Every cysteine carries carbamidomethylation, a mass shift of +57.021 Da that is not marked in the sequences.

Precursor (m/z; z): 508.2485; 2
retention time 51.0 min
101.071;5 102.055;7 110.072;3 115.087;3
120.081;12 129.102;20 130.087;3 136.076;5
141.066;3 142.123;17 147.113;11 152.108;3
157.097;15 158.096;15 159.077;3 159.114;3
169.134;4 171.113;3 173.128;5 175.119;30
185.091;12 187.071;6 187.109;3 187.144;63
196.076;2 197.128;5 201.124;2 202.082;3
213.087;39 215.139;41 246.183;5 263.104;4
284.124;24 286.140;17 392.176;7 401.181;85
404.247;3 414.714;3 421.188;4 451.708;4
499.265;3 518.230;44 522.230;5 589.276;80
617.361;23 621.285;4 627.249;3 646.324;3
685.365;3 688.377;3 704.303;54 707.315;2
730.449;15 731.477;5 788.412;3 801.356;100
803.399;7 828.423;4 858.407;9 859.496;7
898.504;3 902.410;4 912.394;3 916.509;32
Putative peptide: ITPDAPMDR - 99%
Molecular formula: C42H70N12O15S
Monoisotopic mass: 1014.4804 Da
Share of listed intensity explained: 63%
Cleavages seen: 6 of 8
Residues whose order the peaks leave open: A5-P6, M7-D8
Peaks accounted for:
y1	175.119
y3	421.188
y5	589.276
y6	704.303
y7	801.356
y7^2+	401.181
y8	902.410
y8^2+	451.708
b2	215.139
y5-H2O^2+	286.140
y7-H2O^2+	392.176
b2-H2O	197.128
a2	187.144
internal DA-CO	159.077
internal PD-CO	185.091
internal DA	187.071
internal PD	213.087
internal PDA	284.124
Probable second peptide in the scan: VGEIVNGTVK/2 at m/z 508.29, with y1 147.113, b2 157.097, y2 246.183, y4 404.247, y6 617.361, y7 730.449, y9 916.509

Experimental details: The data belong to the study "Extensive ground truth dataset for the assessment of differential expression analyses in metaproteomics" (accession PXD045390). The sample was digested using trypsin. Instrument: Orbitrap Exploris 480; fragmentation: HCD.